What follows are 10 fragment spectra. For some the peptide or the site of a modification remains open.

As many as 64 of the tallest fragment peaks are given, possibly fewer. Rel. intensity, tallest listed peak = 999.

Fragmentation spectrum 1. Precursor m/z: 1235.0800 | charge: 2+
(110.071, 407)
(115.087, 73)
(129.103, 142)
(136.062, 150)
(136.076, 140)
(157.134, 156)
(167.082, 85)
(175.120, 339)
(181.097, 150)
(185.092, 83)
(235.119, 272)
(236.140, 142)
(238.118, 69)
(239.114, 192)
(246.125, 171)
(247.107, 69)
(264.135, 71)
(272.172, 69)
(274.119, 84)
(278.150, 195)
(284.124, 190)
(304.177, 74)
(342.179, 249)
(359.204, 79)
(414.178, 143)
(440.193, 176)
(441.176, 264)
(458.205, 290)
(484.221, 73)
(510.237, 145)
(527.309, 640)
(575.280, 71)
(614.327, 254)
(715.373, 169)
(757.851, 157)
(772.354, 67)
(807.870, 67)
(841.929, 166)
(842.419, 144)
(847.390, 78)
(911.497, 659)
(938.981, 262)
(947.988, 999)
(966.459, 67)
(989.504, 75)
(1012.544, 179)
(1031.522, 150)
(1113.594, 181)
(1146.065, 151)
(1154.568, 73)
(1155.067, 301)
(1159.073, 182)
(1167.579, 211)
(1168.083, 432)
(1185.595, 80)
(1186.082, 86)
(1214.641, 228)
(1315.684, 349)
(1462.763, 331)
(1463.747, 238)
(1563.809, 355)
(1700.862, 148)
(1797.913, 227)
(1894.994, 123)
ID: QYTT(ph)PPHTFTTTTPVTSPAPSR as its M+1 isotope
Confidence in the match: 0.95
Theoretical neutral mass: 2467.1421 Da; Cleavages seen: 14 of 21
Fragment assignments: 110.071 imm(H) | 136.076 imm(Y) | 167.082 SP-H2O internal | 175.120 y1 | 185.092 SP internal | 235.119 PH internal | 239.114 HT internal | 264.135 a2 | 274.119 b2-H2O | 342.179 y3-NH3 | 359.204 y3 | 614.327 y6 | 715.373 y7 | 841.929 y16-H2O^2+ | 842.419 y16-NH3^2+ | 911.497 y9 | 938.981 y18-H2O^2+ | 947.988 y18^2+ | 989.504 y19-H3PO4^2+ | 1012.544 y10 | 1113.594 y11 | 1185.595 p-H3PO4^2+ | 1214.641 y12 | 1315.684 y13 | 1462.763 y14 | 1563.809 y15 | 1700.862 y16 | 1797.913 y17

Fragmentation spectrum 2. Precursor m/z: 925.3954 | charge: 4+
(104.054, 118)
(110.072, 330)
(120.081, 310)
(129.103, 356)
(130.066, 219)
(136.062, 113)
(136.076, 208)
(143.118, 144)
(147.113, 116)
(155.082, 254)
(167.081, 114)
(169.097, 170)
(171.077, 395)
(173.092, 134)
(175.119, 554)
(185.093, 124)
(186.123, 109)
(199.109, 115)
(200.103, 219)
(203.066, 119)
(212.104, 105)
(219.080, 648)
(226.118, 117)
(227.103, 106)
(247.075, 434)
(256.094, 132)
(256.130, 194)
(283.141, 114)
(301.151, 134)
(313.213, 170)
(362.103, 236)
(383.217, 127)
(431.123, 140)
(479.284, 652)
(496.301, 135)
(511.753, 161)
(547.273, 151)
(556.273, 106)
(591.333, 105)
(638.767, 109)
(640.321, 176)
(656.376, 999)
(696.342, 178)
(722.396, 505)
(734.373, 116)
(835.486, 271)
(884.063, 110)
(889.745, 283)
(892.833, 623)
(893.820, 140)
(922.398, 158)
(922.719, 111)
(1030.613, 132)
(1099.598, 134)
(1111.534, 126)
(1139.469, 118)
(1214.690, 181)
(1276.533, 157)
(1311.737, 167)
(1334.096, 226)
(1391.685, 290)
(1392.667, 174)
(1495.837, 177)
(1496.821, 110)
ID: DMDSATAAGLPGTSSGEQSGGGHHPGSMS(ph)DIPEIAHR as its M+1 isotope
Confidence in the match: 0.50
Other possibilities: DMDSATAAGLPGTSSGEQSGGGHHPGS(ph)MSDIPEIAHR as its M+1 isotope 0.35
Fragment assignments for the leading candidate: 104.054 imm(M) | 110.072 imm(H) | 175.119 y1 | 200.103 AAG internal | 219.080 a2 | 247.075 b2 | 256.130 PGT internal | 301.151 TAAG internal | 362.103 b3 | 383.217 y3 | 431.123 b4-H2O | 496.301 y4 | 696.342 y13-H3PO4^2+ | 722.396 y6 | 835.486 y7 | 922.398 y27^3+ | 1334.096 y27-H3PO4^2+ | 1391.685 y13-H3PO4

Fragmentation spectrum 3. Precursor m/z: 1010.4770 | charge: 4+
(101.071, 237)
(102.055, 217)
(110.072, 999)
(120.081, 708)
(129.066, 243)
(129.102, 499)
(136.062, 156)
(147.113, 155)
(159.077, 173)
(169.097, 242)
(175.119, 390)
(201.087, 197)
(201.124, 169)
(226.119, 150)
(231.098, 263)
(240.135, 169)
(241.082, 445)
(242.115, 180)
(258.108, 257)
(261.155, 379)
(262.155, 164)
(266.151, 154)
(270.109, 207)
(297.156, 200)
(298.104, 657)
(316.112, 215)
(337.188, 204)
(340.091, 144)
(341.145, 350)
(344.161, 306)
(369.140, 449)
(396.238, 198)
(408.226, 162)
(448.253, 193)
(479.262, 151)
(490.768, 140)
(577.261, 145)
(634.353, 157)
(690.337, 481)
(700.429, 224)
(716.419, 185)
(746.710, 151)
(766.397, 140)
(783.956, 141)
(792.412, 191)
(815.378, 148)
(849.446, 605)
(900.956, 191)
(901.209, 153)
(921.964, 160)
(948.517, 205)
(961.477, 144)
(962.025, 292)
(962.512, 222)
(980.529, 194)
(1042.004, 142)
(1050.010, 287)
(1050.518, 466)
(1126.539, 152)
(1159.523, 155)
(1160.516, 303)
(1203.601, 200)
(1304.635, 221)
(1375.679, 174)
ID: SAT(ph)PYGQNHAGSAIPRPVLETQHAATGS(ph)EVGSASVSVSR as its M+2 isotope
Confidence in the match: 0.55
Other possibilities: S(ph)ATPYGQNHAGSAIPRPVLETQHAATGS(ph)EVGSASVSVSR as its M+2 isotope 0.10; SAT(ph)PYGQNHAGSAIPRPVLETQHAAT(ph)GSEVGSASVSVSR as its M+2 isotope 0.05
Fragment assignments for the leading candidate: 101.071 imm(Q) | 102.055 imm(E) | 110.072 imm(H) | 159.077 b2 | 175.119 y1 | 242.115 b3-H3PO4 | 262.155 y2 | 340.091 b3 | 448.253 y4 | 577.261 b12-H3PO4^2+ | 634.353 y6 | 792.412 y8 | 849.446 y9 | 948.517 y10 | 1126.539 y22^2+ | 1203.601 y13-H3PO4 | 1304.635 y14-H3PO4 | 1375.679 y15-H3PO4

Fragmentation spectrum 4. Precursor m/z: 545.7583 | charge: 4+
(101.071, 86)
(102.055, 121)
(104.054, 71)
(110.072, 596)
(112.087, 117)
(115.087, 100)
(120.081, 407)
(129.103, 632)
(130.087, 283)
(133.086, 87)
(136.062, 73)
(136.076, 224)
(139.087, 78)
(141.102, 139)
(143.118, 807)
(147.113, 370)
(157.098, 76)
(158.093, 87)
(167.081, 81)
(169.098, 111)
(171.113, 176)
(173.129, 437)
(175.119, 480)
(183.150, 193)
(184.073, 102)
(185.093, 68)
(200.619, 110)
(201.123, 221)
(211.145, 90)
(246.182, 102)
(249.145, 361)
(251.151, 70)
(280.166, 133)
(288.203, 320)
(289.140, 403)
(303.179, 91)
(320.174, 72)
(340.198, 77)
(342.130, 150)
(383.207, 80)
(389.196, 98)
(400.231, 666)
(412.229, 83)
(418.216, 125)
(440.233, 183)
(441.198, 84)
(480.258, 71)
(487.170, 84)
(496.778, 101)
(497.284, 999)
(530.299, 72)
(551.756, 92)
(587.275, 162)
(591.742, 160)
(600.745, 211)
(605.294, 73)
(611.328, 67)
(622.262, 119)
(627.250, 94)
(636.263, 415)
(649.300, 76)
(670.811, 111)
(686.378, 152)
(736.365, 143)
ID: YRS(ph)PTFSHSGAPLSNPPAGR as its M+1 isotope
Confidence in the match: 0.75
Other possibilities: YRSPTFSHS(ph)GAPLSNPPAGR as its M+1 isotope 0.05; YRSPTFS(ph)HSGAPLSNPPAGR as its M+1 isotope 0.05
Fragment assignments for the leading candidate: 110.072 imm(H) | 112.087 imm(R-NH3) | 120.081 imm(F) | 136.076 imm(Y) | 141.102 AP-CO internal | 158.093 y1-NH3 | 169.098 AP internal | 173.129 LS-CO internal | 175.119 y1 | 183.150 PL-CO internal | 200.619 y4^2+ | 201.123 LS internal | 211.145 PL internal | 249.145 y5^2+ | 303.179 y3 | 320.174 b2 | 383.207 y4-NH3 | 389.196 b3-H3PO4 | 400.231 y4 | 480.258 y5-NH3 | 487.170 b3 | 497.284 y5 | 551.756 b10-H3PO4^2+ | 587.275 b11-H3PO4^2+ | 591.742 b10-H2O^2+ | 600.745 b10^2+ | 611.328 y6 | 636.263 b11^2+

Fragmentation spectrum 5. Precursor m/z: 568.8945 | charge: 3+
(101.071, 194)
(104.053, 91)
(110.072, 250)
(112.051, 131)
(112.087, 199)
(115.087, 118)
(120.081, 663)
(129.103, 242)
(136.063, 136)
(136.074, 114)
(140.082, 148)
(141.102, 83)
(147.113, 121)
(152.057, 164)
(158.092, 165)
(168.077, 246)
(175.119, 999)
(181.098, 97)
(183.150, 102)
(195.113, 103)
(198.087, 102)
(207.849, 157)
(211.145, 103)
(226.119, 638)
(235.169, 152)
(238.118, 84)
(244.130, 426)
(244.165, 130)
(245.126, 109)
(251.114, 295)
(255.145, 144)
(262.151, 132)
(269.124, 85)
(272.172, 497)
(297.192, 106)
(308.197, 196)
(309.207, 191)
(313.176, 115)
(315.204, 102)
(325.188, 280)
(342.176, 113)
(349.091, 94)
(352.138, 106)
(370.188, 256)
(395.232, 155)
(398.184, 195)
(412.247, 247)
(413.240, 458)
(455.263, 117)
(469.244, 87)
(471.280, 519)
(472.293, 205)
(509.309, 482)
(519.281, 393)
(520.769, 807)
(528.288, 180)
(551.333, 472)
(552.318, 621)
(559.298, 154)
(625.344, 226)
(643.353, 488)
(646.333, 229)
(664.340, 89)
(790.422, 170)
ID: M(ox)MHSNSQQSFAS(ph)PR as its M+1 isotope
Confidence in the match: 0.25
Fragment assignments: 101.071 imm(Q) | 104.053 imm(M) | 110.072 imm(H) | 112.087 imm(R-NH3) | 120.081 imm(F) | 158.092 y1-NH3 | 175.119 y1 | 255.145 y2-NH3 | 272.172 y2 | 559.298 y5-H3PO4 | 646.333 y6-H3PO4

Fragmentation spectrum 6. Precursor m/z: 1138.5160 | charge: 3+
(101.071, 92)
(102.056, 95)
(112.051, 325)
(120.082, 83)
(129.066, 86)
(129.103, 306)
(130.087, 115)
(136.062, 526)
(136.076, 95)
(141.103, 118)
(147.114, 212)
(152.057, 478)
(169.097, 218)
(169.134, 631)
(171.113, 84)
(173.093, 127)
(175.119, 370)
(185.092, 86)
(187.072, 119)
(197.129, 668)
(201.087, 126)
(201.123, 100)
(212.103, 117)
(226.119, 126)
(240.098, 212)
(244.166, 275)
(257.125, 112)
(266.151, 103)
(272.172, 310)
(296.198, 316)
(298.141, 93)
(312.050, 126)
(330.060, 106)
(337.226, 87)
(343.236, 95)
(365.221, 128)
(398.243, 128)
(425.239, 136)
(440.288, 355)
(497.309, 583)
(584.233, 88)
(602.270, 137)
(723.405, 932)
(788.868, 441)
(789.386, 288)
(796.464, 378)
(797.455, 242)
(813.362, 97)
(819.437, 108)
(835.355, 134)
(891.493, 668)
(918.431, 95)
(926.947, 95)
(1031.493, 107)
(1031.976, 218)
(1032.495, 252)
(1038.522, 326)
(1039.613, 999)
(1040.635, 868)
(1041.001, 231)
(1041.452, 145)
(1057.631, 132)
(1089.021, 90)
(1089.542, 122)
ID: QQETN(deam)GEKAESET(ph)PAPVVEAEESPAPEGPPVK as its M+1 isotope
Confidence in the match: 0.70
Other possibilities: QQETNGEKAESETPAPVVEAEES(ph)PAPEGPPVK as its M+2 isotope 0.15
Fragment assignments for the leading candidate: 101.071 a1 | 102.056 imm(E) | 129.103 y1-H2O | 130.087 y1-NH3 | 147.114 y1 | 240.098 b2-NH3 | 257.125 b2 | 266.151 PAP internal | 296.198 PVV internal | 298.141 APE internal | 343.236 y3 | 365.221 PAPV internal | 425.239 PVVE internal | 440.288 y4 | 497.309 y5 | 584.233 b5-H2O | 602.270 b11^2+ | 723.405 y7 | 891.493 y9 | 1032.495 y20-NH3^2+ | 1041.001 y20^2+

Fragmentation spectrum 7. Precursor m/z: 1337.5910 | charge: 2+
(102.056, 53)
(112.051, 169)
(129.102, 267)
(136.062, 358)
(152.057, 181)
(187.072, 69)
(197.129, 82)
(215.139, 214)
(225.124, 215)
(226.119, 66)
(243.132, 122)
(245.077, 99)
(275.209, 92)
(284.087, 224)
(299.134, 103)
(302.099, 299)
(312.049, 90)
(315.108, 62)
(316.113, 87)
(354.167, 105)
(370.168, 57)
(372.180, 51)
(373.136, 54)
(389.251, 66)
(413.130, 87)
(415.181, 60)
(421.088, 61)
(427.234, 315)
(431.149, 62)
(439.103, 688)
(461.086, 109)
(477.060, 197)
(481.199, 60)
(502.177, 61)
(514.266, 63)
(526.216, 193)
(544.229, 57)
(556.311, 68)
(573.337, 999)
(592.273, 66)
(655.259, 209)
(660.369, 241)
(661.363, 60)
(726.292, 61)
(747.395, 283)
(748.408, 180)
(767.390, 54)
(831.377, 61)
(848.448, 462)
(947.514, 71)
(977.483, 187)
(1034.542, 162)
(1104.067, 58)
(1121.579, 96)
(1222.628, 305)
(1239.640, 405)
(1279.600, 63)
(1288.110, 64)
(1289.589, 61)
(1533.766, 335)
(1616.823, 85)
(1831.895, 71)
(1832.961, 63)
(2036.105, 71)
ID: ELEGDEAGTGT(ph)PVDTSSVTSSPSNKK as its M+1 isotope
Confidence in the match: 0.95
Other possibilities: ELEGDEAGT(ph)GTPVDTSSVTSSPSNKK as its M+1 isotope 0.05
Theoretical neutral mass: 2672.1702 Da; Cleavages seen: 14 of 25
Fragment assignments for the leading candidate: 102.056 a1 | 129.102 y1-H2O | 187.072 EG internal | 197.129 PV internal | 215.139 a2 | 225.124 b2-H2O | 243.132 b2 | 245.077 DE internal | 275.209 y2 | 284.087 EGD-H2O internal | 299.134 PSN internal | 302.099 EGD internal | 316.113 DEA internal | 354.167 b3-H2O | 372.180 b3 | 373.136 GDEA internal | 389.251 y3 | 415.181 LEGD internal | 526.216 b5-H2O | 544.229 b5 | 556.311 y5-NH3 | 573.337 y5 | 655.259 b6-H2O | 660.369 y6 | 726.292 b7-H2O | 747.395 y7 | 767.390 y15^2+ | 848.448 y8 | 947.514 y9 | 1034.542 y10 | 1121.579 y11 | 1222.628 y12 | 1288.110 p-H3PO4^2+ | 1533.766 y15 | 1616.823 y16-H3PO4 | 1831.895 y19-H3PO4

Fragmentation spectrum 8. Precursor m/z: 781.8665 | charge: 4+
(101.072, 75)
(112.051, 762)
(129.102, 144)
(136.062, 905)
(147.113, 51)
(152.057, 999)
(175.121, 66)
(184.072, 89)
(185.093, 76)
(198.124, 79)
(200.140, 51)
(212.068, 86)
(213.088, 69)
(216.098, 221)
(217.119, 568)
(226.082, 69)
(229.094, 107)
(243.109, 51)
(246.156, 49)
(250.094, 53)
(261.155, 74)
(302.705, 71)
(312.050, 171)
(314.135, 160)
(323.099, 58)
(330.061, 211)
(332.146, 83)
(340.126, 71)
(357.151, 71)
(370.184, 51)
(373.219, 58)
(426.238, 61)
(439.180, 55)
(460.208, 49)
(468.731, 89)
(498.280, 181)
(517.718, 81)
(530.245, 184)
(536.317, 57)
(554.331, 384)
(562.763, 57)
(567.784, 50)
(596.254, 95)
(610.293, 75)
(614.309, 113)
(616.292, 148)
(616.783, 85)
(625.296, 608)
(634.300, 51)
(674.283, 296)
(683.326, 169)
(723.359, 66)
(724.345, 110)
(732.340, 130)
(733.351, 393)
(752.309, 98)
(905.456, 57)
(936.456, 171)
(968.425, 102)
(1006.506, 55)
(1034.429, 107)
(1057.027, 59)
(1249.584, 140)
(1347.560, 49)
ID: NNQNSQNLTTTSTS(ph)NSSRNPSKQPPVNK as its M+1 isotope
Confidence in the match: 0.20
Other possibilities: NNQNSQNLTTTS(ph)TSNSSRNPSKQPPVNK as its M+1 isotope 0.15; NNQNSQNLTTTSTSNSSRNPS(ph)KQPPVNK as its M+1 isotope 0.15; NNQNSQNLTTTST(ph)SNSSRNPSKQPPVNK as its M+1 isotope 0.10
Fragment assignments for the leading candidate: 101.072 imm(Q) | 129.102 y1-H2O | 147.113 y1 | 212.068 b2-NH3 | 229.094 b2 | 261.155 y2 | 340.126 b3-NH3 | 357.151 b3 | 554.331 y5 | 905.456 y17-H3PO4^2+ | 1006.506 y19-H3PO4^2+ | 1057.027 y20-H3PO4^2+

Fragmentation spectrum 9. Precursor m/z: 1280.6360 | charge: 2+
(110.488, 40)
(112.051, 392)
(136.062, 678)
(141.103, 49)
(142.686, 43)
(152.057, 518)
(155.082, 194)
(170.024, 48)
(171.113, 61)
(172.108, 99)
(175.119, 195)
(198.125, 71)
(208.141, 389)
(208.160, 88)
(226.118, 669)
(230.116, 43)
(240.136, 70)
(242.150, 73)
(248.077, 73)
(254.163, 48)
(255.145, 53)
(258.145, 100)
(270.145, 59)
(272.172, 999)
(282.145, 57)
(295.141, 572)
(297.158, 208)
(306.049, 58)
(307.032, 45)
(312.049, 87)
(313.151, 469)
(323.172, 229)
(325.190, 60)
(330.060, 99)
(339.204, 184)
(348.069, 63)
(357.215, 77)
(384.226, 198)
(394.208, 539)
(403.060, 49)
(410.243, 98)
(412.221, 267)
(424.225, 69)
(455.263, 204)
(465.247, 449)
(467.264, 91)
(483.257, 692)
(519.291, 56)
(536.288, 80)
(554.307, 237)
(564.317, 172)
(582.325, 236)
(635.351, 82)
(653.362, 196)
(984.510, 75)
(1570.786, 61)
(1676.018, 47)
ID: PGASVAVAPTTAPATTT(ph)PAPTSASTPR as its M+2 isotope
Confidence in the match: 0.50
Other possibilities: PGASVAVAPTTAPATT(ph)TPAPTSASTPR as its M+2 isotope 0.10; PGASVAVAPTTAPATTTPAPTSAST(ph)PR as its M+2 isotope 0.10; PGASVAVAPTT(ph)APATTTPAPTSASTPR as its M+2 isotope 0.05
Fragment assignments for the leading candidate: 155.082 b2 | 171.113 VA internal | 175.119 y1 | 198.125 a3 | 226.118 b3 | 240.136 APA internal | 242.150 AVA internal | 254.163 y2-H2O | 255.145 y2-NH3 | 258.145 ASV internal | 270.145 APT internal | 272.172 y2 | 295.141 b4-H2O | 313.151 b4 | 339.204 AVAP internal | 357.215 SVAV internal | 384.226 a5 | 394.208 b5-H2O | 412.221 b5 | 455.263 a6 | 465.247 b6-H2O | 483.257 b6 | 564.317 b7-H2O | 582.325 b7 | 635.351 b8-H2O | 653.362 b8 | 984.510 y10

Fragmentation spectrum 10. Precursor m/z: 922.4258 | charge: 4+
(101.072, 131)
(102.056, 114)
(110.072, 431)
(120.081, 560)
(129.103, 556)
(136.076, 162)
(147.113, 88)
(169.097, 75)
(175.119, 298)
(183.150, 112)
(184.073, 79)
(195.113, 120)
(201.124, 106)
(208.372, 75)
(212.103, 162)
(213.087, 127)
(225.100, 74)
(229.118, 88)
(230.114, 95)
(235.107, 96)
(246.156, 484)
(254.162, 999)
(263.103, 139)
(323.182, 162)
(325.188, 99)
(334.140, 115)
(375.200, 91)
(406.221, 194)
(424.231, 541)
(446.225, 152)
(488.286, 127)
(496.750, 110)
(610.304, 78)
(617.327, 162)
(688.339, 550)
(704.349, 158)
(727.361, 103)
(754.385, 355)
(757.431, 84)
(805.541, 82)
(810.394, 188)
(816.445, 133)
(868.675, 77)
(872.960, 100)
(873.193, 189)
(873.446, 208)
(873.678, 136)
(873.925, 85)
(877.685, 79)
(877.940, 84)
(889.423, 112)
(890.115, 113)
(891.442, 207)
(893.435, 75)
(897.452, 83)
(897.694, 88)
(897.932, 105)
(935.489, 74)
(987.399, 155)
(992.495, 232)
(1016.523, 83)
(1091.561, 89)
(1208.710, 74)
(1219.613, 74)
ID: RPS(ph)TPGGRPIPMTVVEET(ph)PDSTGAVTHHEIEAR as its M+2 isotope
Confidence in the match: 0.35
Other possibilities: RPS(ph)TPGGRPIPMT(ph)VVEETPDSTGAVTHHEIEAR as its M+2 isotope 0.20; RPST(ph)PGGRPIPMTVVEET(ph)PDSTGAVTHHEIEAR as its M+2 isotope 0.20; RPST(ph)PGGRPIPMT(ph)VVEETPDSTGAVTHHEIEAR as its M+2 isotope 0.10
Fragment assignments for the leading candidate: 102.056 imm(E) | 110.072 imm(H) | 175.119 y1 | 201.124 TV internal | 212.103 PGG internal | 213.087 PD internal | 229.118 VE internal | 230.114 TGA internal | 246.156 y2 | 254.162 b2 | 323.182 b3-H3PO4 | 375.200 y3 | 424.231 b4-H3PO4 | 446.225 y7^2+ | 488.286 y4 | 496.750 y8^2+ | 617.327 y5 | 704.349 y13^2+ | 754.385 y6 | 810.394 y15^2+ | 891.442 y7 | 992.495 y8 | 1091.561 y9 | 1219.613 y11

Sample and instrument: The sample was obtained from Neurospora crassa. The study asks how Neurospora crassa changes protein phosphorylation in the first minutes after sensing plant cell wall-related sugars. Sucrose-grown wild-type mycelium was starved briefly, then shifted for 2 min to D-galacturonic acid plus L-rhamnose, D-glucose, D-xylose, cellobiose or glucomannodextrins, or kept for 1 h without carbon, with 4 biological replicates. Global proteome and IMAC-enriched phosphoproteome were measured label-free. Cleavage enzyme: trypsin. Mass spectrometer: Q Exactive.